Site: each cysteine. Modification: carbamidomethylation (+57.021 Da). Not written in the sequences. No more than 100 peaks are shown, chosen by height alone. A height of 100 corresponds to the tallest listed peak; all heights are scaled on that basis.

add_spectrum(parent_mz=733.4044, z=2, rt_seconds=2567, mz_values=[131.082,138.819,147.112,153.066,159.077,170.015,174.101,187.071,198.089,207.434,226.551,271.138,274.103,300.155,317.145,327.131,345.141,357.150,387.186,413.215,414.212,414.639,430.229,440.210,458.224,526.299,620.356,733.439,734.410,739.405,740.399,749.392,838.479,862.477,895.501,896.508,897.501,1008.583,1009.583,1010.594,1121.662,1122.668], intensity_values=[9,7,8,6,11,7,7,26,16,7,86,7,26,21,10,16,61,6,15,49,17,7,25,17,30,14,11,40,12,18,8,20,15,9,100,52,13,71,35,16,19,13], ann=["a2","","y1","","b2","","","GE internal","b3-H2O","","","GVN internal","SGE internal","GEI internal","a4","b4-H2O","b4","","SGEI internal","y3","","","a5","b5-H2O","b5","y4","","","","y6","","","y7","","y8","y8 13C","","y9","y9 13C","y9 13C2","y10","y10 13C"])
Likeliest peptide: ASGEIIGVNVIHEK 0.99
Formula: C64H108N18O21; Calculated monoisotopic mass: 1464.7936 Da; Explained intensity: 73%; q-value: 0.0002; Order not shown by the fragments: A1-S2, G3-E4, N9-V10, H12-E13

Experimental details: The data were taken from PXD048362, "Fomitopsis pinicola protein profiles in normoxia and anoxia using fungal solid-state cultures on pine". Species: Fomitopsis pinicola. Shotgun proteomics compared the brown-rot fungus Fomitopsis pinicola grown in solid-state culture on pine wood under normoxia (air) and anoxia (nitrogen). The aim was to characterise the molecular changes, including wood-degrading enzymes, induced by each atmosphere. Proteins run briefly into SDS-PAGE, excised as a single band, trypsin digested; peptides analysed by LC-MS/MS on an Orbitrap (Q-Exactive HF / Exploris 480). The digest was prepared with trypsin. The peptides were measured on Orbitrap Exploris 480.